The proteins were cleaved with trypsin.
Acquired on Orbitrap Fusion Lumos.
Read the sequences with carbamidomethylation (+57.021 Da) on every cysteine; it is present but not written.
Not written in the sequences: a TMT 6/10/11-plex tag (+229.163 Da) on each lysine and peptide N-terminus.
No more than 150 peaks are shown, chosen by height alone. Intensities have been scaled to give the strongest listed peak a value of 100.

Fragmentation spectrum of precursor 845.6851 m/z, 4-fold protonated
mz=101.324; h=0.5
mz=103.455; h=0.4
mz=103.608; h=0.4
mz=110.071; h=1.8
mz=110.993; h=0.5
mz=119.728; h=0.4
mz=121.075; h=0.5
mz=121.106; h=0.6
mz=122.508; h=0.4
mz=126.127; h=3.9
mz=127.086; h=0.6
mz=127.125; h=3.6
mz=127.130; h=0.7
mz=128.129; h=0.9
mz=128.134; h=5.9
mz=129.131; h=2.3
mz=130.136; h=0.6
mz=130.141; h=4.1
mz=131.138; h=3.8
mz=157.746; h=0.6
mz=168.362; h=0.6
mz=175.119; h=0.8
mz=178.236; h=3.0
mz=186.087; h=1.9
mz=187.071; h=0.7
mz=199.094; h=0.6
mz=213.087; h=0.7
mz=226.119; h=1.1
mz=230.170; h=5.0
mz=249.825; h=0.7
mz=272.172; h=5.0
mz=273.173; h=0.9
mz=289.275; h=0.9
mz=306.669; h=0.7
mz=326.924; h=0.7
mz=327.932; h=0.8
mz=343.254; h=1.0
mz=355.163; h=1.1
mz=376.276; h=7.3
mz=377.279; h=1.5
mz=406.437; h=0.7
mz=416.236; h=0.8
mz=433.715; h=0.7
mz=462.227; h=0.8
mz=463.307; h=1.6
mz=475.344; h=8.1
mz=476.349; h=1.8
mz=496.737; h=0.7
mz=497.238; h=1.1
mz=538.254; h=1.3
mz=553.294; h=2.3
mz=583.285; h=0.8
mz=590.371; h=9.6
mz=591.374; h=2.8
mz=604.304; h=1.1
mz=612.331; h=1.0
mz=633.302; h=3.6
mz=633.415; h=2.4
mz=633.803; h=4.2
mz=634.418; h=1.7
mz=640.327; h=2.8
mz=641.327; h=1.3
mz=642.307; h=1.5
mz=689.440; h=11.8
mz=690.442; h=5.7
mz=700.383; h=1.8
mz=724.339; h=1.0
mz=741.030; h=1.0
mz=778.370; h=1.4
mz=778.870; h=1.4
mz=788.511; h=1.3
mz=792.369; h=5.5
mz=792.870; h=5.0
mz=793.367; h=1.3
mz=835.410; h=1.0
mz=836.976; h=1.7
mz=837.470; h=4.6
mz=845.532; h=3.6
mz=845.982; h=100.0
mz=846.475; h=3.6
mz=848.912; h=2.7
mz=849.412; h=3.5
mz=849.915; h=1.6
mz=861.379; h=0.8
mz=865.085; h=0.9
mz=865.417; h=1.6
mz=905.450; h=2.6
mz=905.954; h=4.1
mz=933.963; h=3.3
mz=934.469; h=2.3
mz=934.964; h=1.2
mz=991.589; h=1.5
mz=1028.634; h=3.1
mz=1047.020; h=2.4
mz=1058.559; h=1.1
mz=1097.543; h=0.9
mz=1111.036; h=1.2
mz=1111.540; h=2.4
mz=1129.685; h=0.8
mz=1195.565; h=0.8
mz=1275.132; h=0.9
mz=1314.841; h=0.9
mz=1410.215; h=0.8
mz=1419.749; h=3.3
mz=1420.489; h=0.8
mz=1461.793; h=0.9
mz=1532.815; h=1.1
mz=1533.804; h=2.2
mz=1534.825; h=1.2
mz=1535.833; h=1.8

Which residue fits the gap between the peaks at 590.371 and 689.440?
It works out to 99.069, which fits valine (V) (residue mass 99.068).

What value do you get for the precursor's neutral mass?
Take the m/z, subtract 1.00728, multiply what remains by 4, and you get 3378.711 Da.

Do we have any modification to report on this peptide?
Nope.

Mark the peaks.
376.28 -> y1 +K; 475.34 -> y2 +V; 590.37 -> y3 +D; 689.44 -> y4 +V; 788.51 -> y5 +V; 416.24 -> b2 +EG; 553.29 -> b3 +H; 640.33 -> b4 +S; 433.72 -> b6++ +PE; 462.23 -> b7++ +G; 642.31 -> b11++; 792.37 -> b13++ +YH; 848.91 -> b14++ +L; 905.45 -> b15++ +L; 933.96 -> b16++ +G; 1111.04 -> b19++ +PQE; 741.03 -> b19+++; 496.74 -> b8-H2O++; 633.30 -> b11-H2O++; 1195.57 -> b21-NH3++; 612.33 -> a4; 186.09 -> GQ internal; 187.07 -> EG internal; 226.12 -> PQ internal; 355.16 -> PQE internal; 110.07 -> H immonium; 230.17 -> whole tag; 126.13 -> reporter; 127.13 -> reporter; 127.13 -> reporter; 128.13 -> reporter; 128.13 -> reporter; 129.13 -> reporter; 130.14 -> reporter; 130.14 -> reporter; 131.14 -> reporter; 377.28 -> y1 isotope; 476.35 -> y2 isotope; 591.37 -> y3 isotope; 633.80 -> b11-H2O++ isotope; 641.33 -> b4 isotope; 690.44 -> y4 isotope; 792.87 -> b13++ isotope; 793.37 -> b13++ 2nd isotope; 849.41 -> b14++ isotope; 849.92 -> b14++ 2nd isotope; 905.95 -> b15++ isotope; 934.47 -> b16++ isotope; 934.96 -> b16++ 2nd isotope; 1111.54 -> b19++ isotope

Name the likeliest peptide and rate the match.
EGHSPEGSTATYHLLGPQEEGQGVVDVK (99%)

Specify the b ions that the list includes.
b2, b3, b4, b6, b7, b11, b13, b14, b15, b16 and b19.